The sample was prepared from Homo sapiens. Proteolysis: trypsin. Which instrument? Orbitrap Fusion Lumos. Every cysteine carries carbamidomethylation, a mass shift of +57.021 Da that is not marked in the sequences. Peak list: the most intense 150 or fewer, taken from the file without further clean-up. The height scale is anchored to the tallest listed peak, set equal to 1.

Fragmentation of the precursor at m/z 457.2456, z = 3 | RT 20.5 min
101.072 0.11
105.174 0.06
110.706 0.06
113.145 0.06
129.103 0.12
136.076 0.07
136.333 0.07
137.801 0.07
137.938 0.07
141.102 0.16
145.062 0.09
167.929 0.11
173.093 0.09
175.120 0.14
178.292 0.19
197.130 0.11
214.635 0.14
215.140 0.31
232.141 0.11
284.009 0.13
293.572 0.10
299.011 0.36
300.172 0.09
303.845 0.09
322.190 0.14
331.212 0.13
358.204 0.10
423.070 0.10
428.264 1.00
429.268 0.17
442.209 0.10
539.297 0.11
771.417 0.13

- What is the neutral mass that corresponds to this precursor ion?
  Mass (neutral) 1368.715 Da, computed as (m/z − 1.00728) × 3.

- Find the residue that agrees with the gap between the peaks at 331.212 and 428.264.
  The residue matching the gap of 97.052 is proline (P), residue mass 97.053.

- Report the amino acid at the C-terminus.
  R, that is, arginine.

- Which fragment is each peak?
  175.120,y(1) +R
232.141,y(2) +G
331.212,y(3) +V
428.264,y(4) +P
214.635,y(4)^2+
771.417,y(8)
300.172,b(2) +LW
539.297,y(5)-NH3
101.072,imm Q
429.268,y(4) iso1

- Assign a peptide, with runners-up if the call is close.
  LWEAVSGAQPVGR [almost certain, 99%]

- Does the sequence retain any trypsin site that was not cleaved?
  It has none.